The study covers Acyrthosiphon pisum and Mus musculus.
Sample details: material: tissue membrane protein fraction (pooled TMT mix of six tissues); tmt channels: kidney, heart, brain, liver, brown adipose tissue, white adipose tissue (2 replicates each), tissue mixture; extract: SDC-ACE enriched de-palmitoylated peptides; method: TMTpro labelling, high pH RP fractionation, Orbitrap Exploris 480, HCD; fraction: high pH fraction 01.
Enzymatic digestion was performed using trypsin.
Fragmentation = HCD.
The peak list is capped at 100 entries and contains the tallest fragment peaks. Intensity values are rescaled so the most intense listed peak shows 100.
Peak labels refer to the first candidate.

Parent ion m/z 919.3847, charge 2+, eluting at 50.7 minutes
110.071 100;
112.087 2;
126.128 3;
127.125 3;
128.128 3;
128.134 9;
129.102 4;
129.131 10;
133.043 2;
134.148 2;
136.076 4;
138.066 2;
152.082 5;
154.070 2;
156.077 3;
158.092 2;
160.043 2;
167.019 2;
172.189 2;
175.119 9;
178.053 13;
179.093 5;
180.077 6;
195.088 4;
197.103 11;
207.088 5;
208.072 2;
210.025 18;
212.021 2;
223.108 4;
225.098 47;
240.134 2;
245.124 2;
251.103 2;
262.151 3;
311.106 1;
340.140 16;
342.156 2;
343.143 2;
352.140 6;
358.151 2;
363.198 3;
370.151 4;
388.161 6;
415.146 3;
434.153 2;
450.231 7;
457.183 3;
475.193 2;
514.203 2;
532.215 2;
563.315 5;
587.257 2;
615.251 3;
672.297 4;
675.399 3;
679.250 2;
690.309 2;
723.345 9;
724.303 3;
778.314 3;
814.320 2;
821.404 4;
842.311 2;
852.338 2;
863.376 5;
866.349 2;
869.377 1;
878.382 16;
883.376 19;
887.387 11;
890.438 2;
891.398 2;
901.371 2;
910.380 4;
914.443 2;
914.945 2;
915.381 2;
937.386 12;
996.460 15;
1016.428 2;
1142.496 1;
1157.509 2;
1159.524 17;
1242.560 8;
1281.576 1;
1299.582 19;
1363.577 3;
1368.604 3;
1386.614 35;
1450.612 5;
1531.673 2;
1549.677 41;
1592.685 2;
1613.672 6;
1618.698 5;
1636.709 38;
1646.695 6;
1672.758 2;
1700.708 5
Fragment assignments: 110.071 [imm(H)]; 112.087 [imm(R-17)]; 133.043 [imm(C(cam))]; 136.076 [imm(Y)]; 158.092 [y_1-17]; 175.119 [y_1]; 197.103 [a_2]; 207.088 [b_2-18]; 223.108 [internal SY-28]; 225.098 [b_2]; 245.124 [y_2-17]; 251.103 [internal SY]; 262.151 [y_2]; 311.106 [internal M[+15.9949]Y]; 363.198 [y_3]; 370.151 [b_3-18]; 388.161 [b_3]; 434.153 [internal LC[+57.0215]C[+57.0215]]; 450.231 [y_4]; 457.183 [b_4-18]; 475.193 [b_4]; 514.203 [b_5-18]; 532.215 [b_5]; 563.315 [y_5]; 615.251 [b_6-64]; 679.250 [b_6]; 723.345 [y_6]; 778.314 [b_7-64]; 814.320 [a_7]; 842.311 [b_7]; 866.349 [y_7-17]; 883.376 [y_7]; 887.387 [precursor-64(2+)]; 891.398 [b_8-64]; 910.380 [precursor-18(2+)]; 937.386 [b_8-18]; 996.460 [y_8]; 1142.496 [y_9-17]; 1159.524 [y_9]; 1242.560 [y_10-64]; 1299.582 [y_11-64]; 1363.577 [y_11]; 1386.614 [y_12-64]; 1450.612 [y_12]; 1549.677 [y_13-64]; 1613.672 [y_13]; 1636.709 [y_14-64]; 1700.708 [y_14]
Top candidate: HSYSGM[+15.9949]YLC[+57.0215]C[+57.0215]LSTSR (near certain)
Mods: oxidation on M6, carbamidomethylation on C9 and carbamidomethylation on C10
Chemical formula: C75H116N22O26S3
Calculated mass: 1836.7593 Da
Mass error: -2.4 ppm
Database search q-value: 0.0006
Taxon: Mus musculus
Measured neutral mass: 1836.755 Da
Order not fixed by the main ion series: none